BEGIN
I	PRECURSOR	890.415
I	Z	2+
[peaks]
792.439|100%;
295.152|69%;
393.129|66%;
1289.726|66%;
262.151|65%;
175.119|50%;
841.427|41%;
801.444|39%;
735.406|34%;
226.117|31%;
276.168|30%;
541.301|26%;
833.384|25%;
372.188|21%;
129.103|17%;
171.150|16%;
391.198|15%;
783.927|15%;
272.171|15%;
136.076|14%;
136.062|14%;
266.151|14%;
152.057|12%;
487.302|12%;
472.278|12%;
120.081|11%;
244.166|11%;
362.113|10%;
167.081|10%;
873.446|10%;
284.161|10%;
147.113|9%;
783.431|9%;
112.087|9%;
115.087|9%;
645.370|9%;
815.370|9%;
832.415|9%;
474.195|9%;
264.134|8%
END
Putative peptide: S(ph)RS(ph)PPPLTAPEALQR, tentative, 60%
Precursor neutral mass: 1778.815 Da
Annotated peaks:
ion	m/z
y1	175.119
y4	487.302
y12	1289.726
y12++	645.370
b3-H3PO4	393.129
precursor-H3PO4++	841.427
internal S(ph)PP	362.113
imm(R-NH3)	112.087

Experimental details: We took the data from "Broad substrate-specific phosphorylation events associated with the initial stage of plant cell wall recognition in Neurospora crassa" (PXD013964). The sample is from Neurospora crassa. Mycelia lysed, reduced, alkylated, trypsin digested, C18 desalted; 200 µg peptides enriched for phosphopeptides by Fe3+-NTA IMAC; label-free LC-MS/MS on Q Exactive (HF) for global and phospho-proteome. Digestion enzyme: trypsin.